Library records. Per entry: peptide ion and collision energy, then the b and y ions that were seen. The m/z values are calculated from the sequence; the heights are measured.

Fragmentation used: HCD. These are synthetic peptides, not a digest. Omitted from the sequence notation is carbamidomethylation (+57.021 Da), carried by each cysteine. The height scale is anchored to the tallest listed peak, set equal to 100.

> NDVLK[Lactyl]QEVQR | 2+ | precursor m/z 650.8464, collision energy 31
175.119 36 y1
230.077 100 b2
303.178 17 y2
329.146 99 b3
385.706 1 b6^2+
402.246 21 y3
430.235 14 y6^2+
442.230 12 b4
486.777 8 y7^2+
499.761 1 b8^2+
531.289 22 y4
536.311 1 y8^2+
563.791 1 b9^2+
659.347 71 y5
770.404 1 b6
859.463 93 y6
899.447 1 b7
972.547 91 y7
998.515 1 b8
1071.616 17 y8
1126.574 1 b9
1186.643 1 y9

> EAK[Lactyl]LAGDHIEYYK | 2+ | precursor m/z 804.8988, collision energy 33
147.113 31 y1
201.087 5 b2
310.176 26 y2
401.203 100 b3
473.239 16 y3
512.740 3 y8^2+
514.287 6 b4
585.324 3 b5
602.282 27 y4
604.801 4 y10^2+
642.346 6 b6
704.859 13 y11^2+
715.366 9 y5
852.425 27 y6
894.432 10 b8
967.452 7 y7
1007.516 7 b9
1024.473 47 y8
1095.510 84 y9
1136.558 8 b10
1208.595 52 y10
1299.622 6 b11
1408.711 6 y11
1462.685 3 b12

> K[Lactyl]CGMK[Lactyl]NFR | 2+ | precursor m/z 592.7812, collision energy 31
175.119 12 y1
318.677 1 y4^2+
322.187 8 y2
361.154 1 b2
384.197 1 y5^2+
412.708 1 y6^2+
418.175 18 b3
436.230 15 y3
549.216 1 b4
636.346 18 y4
767.387 11 y5
824.408 100 y6

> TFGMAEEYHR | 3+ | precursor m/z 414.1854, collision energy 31
156.593 1 y2^2+
175.119 44 y1
238.124 5 y3^2+
249.123 18 b2
302.646 3 y4^2+
306.145 7 b3
312.178 25 y2
367.167 10 y5^2+
402.685 40 y6^2+
437.185 1 b4
468.206 13 y7^2+
475.241 36 y3
496.716 44 y8^2+
508.222 1 b5
570.251 8 y9^2+
604.284 47 y4
637.265 1 b6
733.326 62 y5
804.363 100 y6
935.404 6 y7
992.425 8 y8

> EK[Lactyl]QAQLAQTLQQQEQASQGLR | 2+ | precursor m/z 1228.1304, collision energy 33
175.119 41 y1
330.166 80 b2
345.224 51 y3
458.225 57 b3
529.262 33 b4
560.315 71 y5
631.352 64 y6
657.320 27 b5
759.411 53 y7
770.404 49 b6
841.441 24 b7
888.453 55 y8
1016.512 57 y9
1144.571 80 y10
1272.629 90 y11
1385.713 79 y12
1486.761 91 y13
1614.819 86 y14
1685.857 100 y15
1798.941 31 y16

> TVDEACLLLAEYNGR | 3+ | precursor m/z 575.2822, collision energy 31
175.119 100 y1
201.123 66 b2
346.183 3 y3
355.167 1 y6^2+
509.247 22 y4
638.289 12 y5
676.261 3 b6
709.326 32 y6
789.345 5 b7
822.410 20 y7
935.495 6 y8

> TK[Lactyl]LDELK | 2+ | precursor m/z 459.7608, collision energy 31
147.113 36 y1
260.197 39 y2
302.171 45 b2
330.166 1 b5^2+
389.239 9 y3
409.237 17 y6^2+
415.255 10 b3
504.266 20 y4
530.282 8 b4
617.350 100 y5
659.325 6 b5
772.409 1 b6
817.467 22 y6